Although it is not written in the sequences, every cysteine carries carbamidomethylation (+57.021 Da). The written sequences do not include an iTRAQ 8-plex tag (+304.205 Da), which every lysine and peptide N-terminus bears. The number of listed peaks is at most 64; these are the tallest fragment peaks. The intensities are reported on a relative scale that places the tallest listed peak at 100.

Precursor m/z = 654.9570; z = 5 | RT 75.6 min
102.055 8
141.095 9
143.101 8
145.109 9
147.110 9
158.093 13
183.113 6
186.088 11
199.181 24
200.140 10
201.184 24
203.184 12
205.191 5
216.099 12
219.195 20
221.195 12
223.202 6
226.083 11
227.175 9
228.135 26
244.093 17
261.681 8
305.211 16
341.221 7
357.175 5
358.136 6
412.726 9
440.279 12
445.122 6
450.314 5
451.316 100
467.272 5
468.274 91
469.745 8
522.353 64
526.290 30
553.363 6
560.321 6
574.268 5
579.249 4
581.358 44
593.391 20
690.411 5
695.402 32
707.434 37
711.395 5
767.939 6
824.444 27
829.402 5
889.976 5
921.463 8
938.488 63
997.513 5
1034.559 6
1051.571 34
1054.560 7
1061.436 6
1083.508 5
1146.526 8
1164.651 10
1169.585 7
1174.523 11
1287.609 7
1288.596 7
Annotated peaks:
451.32,y1+
468.27,b1+
522.35,y2+
938.49,b5+
581.36,b2+
707.43,y4+
1051.57,b6+
695.40,b3+
824.44,b4+
228.14,int. IN
199.18,int. LI-CO
593.39,y3+
244.09,int. NE
305.21,intact tag
158.09,int. NA-CO
216.10,int. NT
440.28,a1+
226.08,int. NE-H2O
186.09,int. NA
1164.65,b7+
200.14,int. IN-CO
227.18,int. LI
261.68,y2++
921.46,b5-NH3+
102.06,immonium E
1169.59,b17++
341.22,int. NLI
358.14,int. NEN
767.94,y11++
553.36,a2+
357.18,int. INE
997.51,y15++
690.41,y4-NH3+
711.40,y10++
889.98,y13++
Match: YINENLIINTDELGRDCLINAAK
Conf.: 99%
Modified residues: only the fixed ones; Calculated monoisotopic mass: 3269.7539 Da; Error: -1.6 ppm; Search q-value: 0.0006; Observed mass: 3269.749 Da; Order taken from the database: N9-T10, D11-E12, G14-C17

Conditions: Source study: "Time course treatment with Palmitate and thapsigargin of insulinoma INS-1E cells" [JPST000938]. The sample comes from Rattus rattus. Proteolysis: trypsin. MS instrument: LTQ Orbitrap Velos | fragmentation: HCD.